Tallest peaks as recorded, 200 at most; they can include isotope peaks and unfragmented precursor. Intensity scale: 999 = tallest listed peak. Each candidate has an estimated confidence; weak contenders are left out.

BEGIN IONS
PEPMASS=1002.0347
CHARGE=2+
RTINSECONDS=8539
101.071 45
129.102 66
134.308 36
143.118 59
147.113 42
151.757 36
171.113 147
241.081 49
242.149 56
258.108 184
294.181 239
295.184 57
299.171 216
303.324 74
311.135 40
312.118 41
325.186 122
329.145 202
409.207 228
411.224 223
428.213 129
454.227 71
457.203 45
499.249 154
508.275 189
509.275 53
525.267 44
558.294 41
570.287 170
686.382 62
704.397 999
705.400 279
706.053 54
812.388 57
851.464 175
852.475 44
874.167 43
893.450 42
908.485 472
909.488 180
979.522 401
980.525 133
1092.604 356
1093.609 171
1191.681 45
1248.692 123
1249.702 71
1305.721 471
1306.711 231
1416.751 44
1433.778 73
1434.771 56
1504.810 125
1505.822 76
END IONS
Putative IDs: {"GIQEAAQGGVLAGFPVVDFK": "secure"}
Monoisotopic mass: 2002.0524 Da
Bonds covered: 17 of 19
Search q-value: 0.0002
Annotation: 704.397 = y6; 908.485 = y8; 1305.721 = y13; 979.522 = y9; 1092.604 = y10; 705.400 = y6 M+1; 294.181 = y2; 409.207 = y3; 411.224 = int. PVVD; 299.171 = b3; 329.145 = int. QEA; 508.275 = y4; 258.108 = int. QE; 909.488 = y8 M+1; 851.464 = y7; 1093.609 = y10 M+1; 570.287 = b6; 499.249 = b5; 171.113 = b2; 980.525 = y9 M+1; 428.213 = b4; 1504.810 = y15; 1248.692 = y12; 1505.822 = y15 M+1; 1433.778 = y14; 1249.702 = y12 M+1; 129.102 = y1-H2O; 686.382 = y6-H2O; 143.118 = a2; 295.184 = y2 M+1; 812.388 = b9; 1434.771 = y14 M+1; 242.149 = int. IQ; 509.275 = y4 M+1; 101.071 = Q immonium; 1191.681 = y11; 852.475 = y7 M+1; 1416.751 = y14-NH3; 147.113 = y1; 893.450 = b10-H2O; 558.294 = int. PVVDF; 311.135 = int. QEA-H2O

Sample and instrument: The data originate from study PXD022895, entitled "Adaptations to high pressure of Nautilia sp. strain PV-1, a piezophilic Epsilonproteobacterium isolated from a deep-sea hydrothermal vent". Derived from Nautilia sp. PV-1. The study examines how hydrostatic pressure affects protein expression in a piezophilic, thermophilic, chemolithoautotrophic deep-sea vent bacterium. Cells were grown in a high-pressure continuous culture at high pressure (20 MPa) and low pressure, and in low-pressure batch culture, and compared by label-free spectral-counting proteomics with two biological and two technical replicates. Conditions of this sample: strain: PV-1; material: cells; genome: NZ_CP026530. The protease here was trypsin. What were the spectra measured on? Q Exactive HF.